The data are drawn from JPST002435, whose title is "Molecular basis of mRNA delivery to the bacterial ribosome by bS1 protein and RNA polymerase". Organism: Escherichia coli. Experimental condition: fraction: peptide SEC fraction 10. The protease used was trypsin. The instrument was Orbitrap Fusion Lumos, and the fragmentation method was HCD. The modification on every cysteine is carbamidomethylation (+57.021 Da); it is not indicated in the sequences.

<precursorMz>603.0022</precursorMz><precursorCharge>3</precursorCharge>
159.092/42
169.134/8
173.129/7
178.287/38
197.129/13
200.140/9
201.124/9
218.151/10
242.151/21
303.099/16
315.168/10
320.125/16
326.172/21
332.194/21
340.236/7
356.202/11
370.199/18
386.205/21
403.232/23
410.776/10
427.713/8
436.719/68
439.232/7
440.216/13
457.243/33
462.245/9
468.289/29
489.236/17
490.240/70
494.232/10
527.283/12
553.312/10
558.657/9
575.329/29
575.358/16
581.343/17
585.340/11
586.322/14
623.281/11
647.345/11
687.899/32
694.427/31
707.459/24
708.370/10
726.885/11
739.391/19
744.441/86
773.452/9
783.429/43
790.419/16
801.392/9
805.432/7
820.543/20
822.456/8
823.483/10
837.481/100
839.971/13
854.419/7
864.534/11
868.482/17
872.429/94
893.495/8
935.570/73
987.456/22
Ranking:
1) AGIIRPVLDPARDLWD (confidence 0.99)
Modified residues: none
Calculated mass: 1805.9788 Da
Precursor mass error: +3.3 ppm
Bond coverage: 10 of 15
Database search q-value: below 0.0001
From protein: Sulfite reductase [NADPH] hemoprotein beta-component (cysI, Q8X7U2)
Position in protein: 555-570
Species: Escherichia coli
Neutral mass: 1805.985 Da
Fragment ions:
ion	m/z
imm W	159.09
int. PV-CO	169.13
int. PV	197.13
b3+	242.15
y2+	320.13
int. LDP	326.17
b8++	410.78
y7-H2O++	427.71
y7++	436.72
b9++	468.29
y8++	494.23
int. PARDL	553.31
b13++	687.90
b7+	707.46
y12++	726.89
int. PARDLW	739.39
b14++	744.44
y13++	783.43
b8+	820.54
b15++	837.48
y14++	839.97
y7-H2O+	854.42
y15++	868.48
y7+	872.43
b9+	935.57
y8+	987.46